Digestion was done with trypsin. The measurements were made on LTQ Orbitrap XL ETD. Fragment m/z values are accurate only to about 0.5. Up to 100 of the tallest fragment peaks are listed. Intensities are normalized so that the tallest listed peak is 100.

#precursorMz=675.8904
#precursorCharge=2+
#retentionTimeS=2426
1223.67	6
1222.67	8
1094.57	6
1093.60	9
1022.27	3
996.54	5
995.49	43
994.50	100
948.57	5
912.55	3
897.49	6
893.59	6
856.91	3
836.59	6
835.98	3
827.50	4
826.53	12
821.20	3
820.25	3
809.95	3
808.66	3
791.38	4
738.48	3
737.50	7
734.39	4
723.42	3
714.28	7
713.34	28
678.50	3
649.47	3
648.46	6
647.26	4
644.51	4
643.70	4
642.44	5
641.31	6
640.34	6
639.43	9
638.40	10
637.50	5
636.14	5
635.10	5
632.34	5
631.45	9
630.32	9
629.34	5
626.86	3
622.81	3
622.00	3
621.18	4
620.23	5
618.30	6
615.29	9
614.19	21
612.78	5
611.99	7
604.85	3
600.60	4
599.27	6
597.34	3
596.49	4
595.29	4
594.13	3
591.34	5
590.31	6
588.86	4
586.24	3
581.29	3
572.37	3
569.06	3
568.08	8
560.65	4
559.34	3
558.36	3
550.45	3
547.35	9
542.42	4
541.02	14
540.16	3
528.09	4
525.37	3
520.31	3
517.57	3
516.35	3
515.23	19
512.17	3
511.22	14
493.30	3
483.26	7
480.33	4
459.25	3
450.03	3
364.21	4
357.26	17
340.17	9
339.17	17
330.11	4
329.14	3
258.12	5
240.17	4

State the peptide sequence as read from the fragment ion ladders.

With a charge of 2+, the precursor at m/z 675.8904 amounts to 1349.766 Da as a neutral molecule.

Stepping through the y ions from the C-terminus, beginning from water plus a proton (19.018):
y(n) 515.23: +496.21 = an unassigned stretch
y(n) 614.19: +98.96 = V
y(n) 713.34: +99.15 = V
y(n) 826.53: +113.19 = L/I
y(n) 897.49: +70.96 = A
y(n) 994.50: +97.01 = P
y(n) 1093.60: +99.10 = V
y(n) 1222.67: +129.07 = E
Between the last y ion and the whole peptide (MH+): 128.10 = K/Q

Here is the b series, read from the N-terminus and starting from a proton (1.007):
b2 258.12: +257.11 = possibly A + W, or C(+57.02) + P, or E + K/Q, or R + T
b3 357.26: +99.14 = V
b5 525.37: +168.11 = possibly A + P
b6 638.40: +113.03 = L/I
b7 737.50: +99.10 = V
b8 836.59: +99.09 = V
b9 893.59: +57.00 = G
MH+ less water exceeds the last b ion by 439.17, corresponding to an unassigned stretch

So far the sequence reads (K/Q)EVPALVVG(439.17 Da), with masses in place of the unread parts. Any L could be I.

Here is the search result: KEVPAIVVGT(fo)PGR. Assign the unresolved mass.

439.17 Da is T(fo)PGR, whose residues add up to 439.218.
The whole peptide comes to 1349.767 Da, against 1349.766 measured.

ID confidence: fairly confident, 90%
Peak assignments: 240.17: b2-H2O, 258.12: b2, 339.17: b3-H2O, 357.26: b3, 515.23: y5, 516.35: y5+i, 525.37: b5, 547.35: y11^2, 614.19: y6, 615.29: y6+i, 638.40: b6, 713.34: y7, 714.28: y7+i, 737.50: b7, 738.48: b7+i, 826.53: y8, 827.50: y8+i, 836.59: b8, 893.59: b9, 897.49: y9, 994.50: y10, 995.49: y10+i, 1093.60: y11, 1094.57: y11+i, 1222.67: y12, 1223.67: y12+i